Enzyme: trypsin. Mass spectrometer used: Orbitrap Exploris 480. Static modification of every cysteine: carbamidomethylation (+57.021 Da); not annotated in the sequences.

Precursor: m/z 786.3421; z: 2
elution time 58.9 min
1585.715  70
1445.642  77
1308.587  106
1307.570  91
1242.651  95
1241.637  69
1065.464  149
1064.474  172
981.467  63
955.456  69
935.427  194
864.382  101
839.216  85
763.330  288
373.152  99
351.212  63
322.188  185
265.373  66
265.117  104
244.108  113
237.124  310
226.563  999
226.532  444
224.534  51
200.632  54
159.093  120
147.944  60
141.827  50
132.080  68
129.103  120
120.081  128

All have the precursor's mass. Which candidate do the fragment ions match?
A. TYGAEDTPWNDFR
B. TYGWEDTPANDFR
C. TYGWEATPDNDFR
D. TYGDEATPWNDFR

Answer: C (TYGWEATPDNDFR). A count of matched b and y ions gives 4 for A, 5 for B, 7 for C and 4 for D.

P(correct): 99%
Peak assignments: 322.188 (y2 +FR) | 763.330 (y6) | 864.382 (y7 +T) | 935.427 (y8 +A) | 1064.474 (y9 +E) | 1307.570 (y11 +GW) | 265.117 (b2 +TY) | 237.124 (a2) | 373.152 (internal GWE) | 120.081 (imm(F)) | 159.093 (imm(W))